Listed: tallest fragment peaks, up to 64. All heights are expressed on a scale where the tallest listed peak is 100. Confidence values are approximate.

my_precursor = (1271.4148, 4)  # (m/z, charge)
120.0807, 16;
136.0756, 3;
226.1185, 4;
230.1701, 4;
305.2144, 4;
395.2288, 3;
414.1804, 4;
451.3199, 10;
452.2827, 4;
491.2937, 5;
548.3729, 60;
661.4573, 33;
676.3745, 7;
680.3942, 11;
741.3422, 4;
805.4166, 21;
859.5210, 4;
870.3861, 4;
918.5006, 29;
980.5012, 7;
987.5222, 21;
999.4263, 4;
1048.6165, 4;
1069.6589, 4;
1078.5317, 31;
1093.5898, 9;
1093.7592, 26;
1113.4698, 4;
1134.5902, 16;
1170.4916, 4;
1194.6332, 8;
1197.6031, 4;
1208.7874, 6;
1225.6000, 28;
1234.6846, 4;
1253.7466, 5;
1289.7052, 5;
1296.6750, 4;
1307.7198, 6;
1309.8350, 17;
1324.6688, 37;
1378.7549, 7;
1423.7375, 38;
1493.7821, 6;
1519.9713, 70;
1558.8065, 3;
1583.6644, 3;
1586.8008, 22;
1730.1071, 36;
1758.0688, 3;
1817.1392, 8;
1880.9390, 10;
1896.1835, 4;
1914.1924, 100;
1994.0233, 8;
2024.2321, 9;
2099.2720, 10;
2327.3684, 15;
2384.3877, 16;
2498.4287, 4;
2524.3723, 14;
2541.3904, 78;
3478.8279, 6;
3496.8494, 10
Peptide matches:
1. [TMTpro]-WGQELC[Carbamidomethyl]FVVYPQGSLEEEENGPMGQPSPLPITDK[TMTpro]PLK[TMTpro] - 95%
Mods: a TMTpro tag on the N-terminus, carbamidomethylation on C6, a TMTpro tag on K34 and a TMTpro tag on K37
Monoisotopic mass: 5081.6340 Da
Share of listed intensity explained: 69%
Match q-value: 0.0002
Protein: Asc-type amino acid transporter 1 (Slc7a10, P63116)
Organism: Rattus norvegicus
Measured neutral mass: 5081.630 Da
Identified fragments: 451.3199 is y1 | 661.4573 is y3 | 1093.7592 is y4 | 1208.7874 is y5 | 1309.8350 is y6 | 1519.9713 is y8 | 1730.1071 is y10 | 1817.1392 is y11 | 1914.1924 is y12 | 2099.2720 is y14 | 2327.3684 is y16 | 2384.3877 is y17 | 2498.4287 is y18 | 1378.7549 is y20^2+ | 3496.8494 is y27 | 1134.5902 is y35^4+ | 491.2937 is b1 | 676.3745 is b3 | 805.4166 is b4 | 918.5006 is b5 | 1078.5317 is b6 | 1225.6000 is b7 | 1324.6688 is b8 | 1423.7375 is b9 | 1586.8008 is b10 | 1896.1835 is y12-H2O | 2024.2321 is y13-H2O | 3478.8279 is y27-H2O | 1197.6031 is a7 | 1296.6750 is a8 | 1558.8065 is a10 | 226.1185 is int. PQ | 395.2288 is int. PSPL | 414.1804 is int. PMGQ | 859.5210 is int. PITDK[TMTpro] | 120.0807 is F immonium | 136.0756 is Y immonium | 305.2144 is whole tag

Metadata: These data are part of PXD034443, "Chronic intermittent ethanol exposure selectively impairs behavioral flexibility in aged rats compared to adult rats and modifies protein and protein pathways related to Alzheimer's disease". This one is from Rattus norvegicus. The sample: material: hippocampus; time: young adult (8 weeks old at start); tmt mix: ethanol gavage and water gavage rats; fraction: 6. Digested with trypsin. Data acquired on Q Exactive HF.